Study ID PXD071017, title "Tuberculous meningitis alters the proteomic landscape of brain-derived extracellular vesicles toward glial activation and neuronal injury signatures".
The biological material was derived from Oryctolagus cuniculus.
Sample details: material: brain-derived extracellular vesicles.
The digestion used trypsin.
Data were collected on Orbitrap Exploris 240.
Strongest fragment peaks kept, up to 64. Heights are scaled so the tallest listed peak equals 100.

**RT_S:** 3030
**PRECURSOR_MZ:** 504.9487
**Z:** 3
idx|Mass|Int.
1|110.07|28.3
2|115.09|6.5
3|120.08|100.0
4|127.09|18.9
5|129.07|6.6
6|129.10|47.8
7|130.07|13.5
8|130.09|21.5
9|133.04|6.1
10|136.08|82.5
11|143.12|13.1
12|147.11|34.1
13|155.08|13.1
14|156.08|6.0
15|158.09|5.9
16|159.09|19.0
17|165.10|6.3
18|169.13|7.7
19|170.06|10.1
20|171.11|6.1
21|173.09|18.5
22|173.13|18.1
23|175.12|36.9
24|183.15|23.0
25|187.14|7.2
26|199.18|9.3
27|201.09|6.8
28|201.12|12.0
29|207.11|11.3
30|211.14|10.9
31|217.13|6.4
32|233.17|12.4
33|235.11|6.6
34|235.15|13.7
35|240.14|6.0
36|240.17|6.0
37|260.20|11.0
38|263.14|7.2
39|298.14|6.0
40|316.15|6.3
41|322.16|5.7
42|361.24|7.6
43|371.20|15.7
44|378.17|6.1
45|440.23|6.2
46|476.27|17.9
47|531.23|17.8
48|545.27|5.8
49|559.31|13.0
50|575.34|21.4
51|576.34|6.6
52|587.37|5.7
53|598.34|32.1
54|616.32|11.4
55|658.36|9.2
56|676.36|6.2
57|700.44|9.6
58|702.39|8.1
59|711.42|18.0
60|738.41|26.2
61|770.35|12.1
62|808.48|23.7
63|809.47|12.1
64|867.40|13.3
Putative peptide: IKDFATVYVDTIK
Probability correct: 0.99
Mods: none
Formula: C71H113N15O21
Calculated monoisotopic mass: 1511.8235 Da
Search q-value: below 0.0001
From protein: Apolipoprotein A-I (APOA1, G1SZV5)
Position in protein: 34-46
Organism: Oryctolagus cuniculus
Order taken from the database: I1-V7
Peak identities: 120.08 -> imm(F), 129.10 -> y1-H2O+, 130.09 -> y1-NH3+, 136.08 -> imm(Y), 147.11 -> y1+, 260.20 -> y2+, 298.14 -> VDT-H2O internal, 316.15 -> VDT internal, 361.24 -> y3+, 378.17 -> YVD internal, 476.27 -> y4+, 575.34 -> y5+, 738.41 -> y6+